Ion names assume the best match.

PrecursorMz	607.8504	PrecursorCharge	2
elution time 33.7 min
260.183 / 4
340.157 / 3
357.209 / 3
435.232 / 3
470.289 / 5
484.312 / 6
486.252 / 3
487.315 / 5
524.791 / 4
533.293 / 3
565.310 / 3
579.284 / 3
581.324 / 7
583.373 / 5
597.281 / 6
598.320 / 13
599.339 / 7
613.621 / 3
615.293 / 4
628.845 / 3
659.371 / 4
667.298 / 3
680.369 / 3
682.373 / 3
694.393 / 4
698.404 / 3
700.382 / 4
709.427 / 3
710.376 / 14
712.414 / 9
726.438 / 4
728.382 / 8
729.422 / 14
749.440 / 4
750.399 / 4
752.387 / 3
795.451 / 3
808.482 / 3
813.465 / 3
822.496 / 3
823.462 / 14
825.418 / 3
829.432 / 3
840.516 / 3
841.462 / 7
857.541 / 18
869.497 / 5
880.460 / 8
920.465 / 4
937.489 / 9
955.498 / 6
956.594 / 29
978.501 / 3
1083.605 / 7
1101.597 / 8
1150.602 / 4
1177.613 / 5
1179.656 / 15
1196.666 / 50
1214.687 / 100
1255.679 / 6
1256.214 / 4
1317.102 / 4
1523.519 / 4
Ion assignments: b(3)-H2O at 340.157, y(3)-NH3 at 357.209, y(4)-NH3 at 470.289, internal-KELL at 484.312, b(4) at 486.252, y(4) at 487.315, b(9)-H2O 2+ at 533.293, y(5)-NH3 at 583.373, b(5)-H2O at 597.281, p-NH3 2+ at 599.339, b(5) at 615.293, a(6) at 700.382, b(6)-H2O at 710.376, y(6)-NH3 at 712.414, b(6) at 728.382, y(6) at 729.422, a(7) at 813.465, b(7)-H2O at 823.462, y(7)-NH3 at 840.516, b(7) at 841.462, y(7) at 857.541, b(8)-H2O at 937.489, b(8) at 955.498, y(8) at 956.594, b(9) at 1083.605, p at 1214.687
Proposed peptides:
1. EEVKELLNKL - near certain
Elemental formula: C54H95N13O18
Error: -4.6 ppm
Matched intensity: 58%
Cleavages seen: 8 of 9

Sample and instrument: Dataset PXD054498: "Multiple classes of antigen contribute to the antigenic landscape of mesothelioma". Sample species: Homo sapiens. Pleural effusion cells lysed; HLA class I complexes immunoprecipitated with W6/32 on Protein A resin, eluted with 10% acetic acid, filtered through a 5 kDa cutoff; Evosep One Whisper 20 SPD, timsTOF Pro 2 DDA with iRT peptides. Peptides analyzed as is, no protease digest. Analysis was carried out on Bruker Daltonics timsTOF series.